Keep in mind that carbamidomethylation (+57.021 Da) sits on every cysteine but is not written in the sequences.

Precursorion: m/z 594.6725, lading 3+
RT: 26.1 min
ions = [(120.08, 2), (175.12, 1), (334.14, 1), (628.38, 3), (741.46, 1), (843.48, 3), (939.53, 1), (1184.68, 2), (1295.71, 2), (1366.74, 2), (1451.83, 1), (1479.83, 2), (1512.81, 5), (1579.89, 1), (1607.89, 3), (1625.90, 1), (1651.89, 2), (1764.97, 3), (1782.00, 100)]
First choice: LRAQELLDRAEALQR (99%)
Modified residues: none; Formula: C75H132N26O24; Calculated mass: 1780.9908 Da; Error: +2.7 ppm; Intensity explained: 91%; Backbone bonds with an ion: 7 of 14; From protein: Uncharacterized protein (ACA1_142840, L8HBI7); Taxon: Acanthamoeba castellanii; Observed mass: 1780.996 Da
Peak assignments: precursor = 1782.00; y13 = 1512.81; b14 = 1607.89; y7 = 843.48; b13 = 1479.83; y14-NH3 = 1651.89; b12 = 1366.74; y10 = 1184.68; b11 = 1295.71; b8 = 939.53; y1 = 175.12; a13 = 1451.83; a14 = 1579.89

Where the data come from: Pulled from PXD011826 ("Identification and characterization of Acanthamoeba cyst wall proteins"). The sample is from Acanthamoeba castellanii str. Neff. Experimental condition: strain: Neff; material: purified mature cyst walls. Peptides were produced with trypsin as the protease.